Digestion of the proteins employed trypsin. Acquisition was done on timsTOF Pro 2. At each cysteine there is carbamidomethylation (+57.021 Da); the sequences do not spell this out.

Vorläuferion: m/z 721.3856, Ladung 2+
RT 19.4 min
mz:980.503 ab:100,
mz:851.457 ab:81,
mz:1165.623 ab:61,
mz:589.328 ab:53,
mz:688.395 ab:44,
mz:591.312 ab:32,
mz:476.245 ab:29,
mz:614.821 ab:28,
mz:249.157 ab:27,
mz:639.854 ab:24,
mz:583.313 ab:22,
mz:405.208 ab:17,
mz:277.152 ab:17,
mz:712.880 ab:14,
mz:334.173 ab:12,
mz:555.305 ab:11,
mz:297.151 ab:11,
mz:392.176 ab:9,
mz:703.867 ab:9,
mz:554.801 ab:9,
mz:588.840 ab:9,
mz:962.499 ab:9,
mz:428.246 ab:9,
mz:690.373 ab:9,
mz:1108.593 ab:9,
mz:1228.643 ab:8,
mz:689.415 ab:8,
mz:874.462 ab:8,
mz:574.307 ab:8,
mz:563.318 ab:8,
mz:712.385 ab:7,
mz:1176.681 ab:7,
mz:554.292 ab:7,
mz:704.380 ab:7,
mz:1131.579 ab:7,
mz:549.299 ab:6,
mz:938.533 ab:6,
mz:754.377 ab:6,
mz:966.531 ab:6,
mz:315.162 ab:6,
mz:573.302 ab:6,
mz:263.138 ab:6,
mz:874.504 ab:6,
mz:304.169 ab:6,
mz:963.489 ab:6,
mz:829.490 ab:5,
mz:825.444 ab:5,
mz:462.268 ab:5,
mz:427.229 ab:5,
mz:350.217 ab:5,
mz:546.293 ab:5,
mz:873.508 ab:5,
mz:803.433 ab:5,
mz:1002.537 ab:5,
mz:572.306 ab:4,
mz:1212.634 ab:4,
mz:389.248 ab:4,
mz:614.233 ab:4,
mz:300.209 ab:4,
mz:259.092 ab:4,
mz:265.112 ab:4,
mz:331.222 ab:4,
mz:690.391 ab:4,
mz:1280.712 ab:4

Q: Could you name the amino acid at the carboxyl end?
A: R, that is, arginine.

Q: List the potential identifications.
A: YLGKEYVIATER, 99%

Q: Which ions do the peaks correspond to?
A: 249.157 is a2, 263.138 is internal YV, 277.152 is b2, 334.173 is b3, 405.208 is y3, 427.229 is b7^2+, 428.246 is internal LGKE, 462.268 is b4, 476.245 is y4, 546.293 is y9-NH3^2+, 554.801 is y9^2+, 555.305 is y9^2+ 13C, 563.318 is a5, 572.306 is y5-NH3, 573.302 is b5-H2O, 574.307 is y10-H2O^2+, 583.313 is y10^2+, 589.328 is y5, 591.312 is b5, 639.854 is y11^2+, 688.395 is y6, 712.385 is precursor-H2O^2+, 712.880 is precursor-NH3^2+, 754.377 is b6, 851.457 is y7, 938.533 is a8, 962.499 is y8-H2O, 966.531 is b8, 980.503 is y8, 1108.593 is y9, 1165.623 is y10

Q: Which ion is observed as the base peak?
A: m/z 980.503 is y8: the last 8 residues (EYVIATER), charge 1+.

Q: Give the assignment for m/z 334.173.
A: The peak at m/z 334.173 belongs to b3, i.e. the first 3 residues (YLG), charge 1+.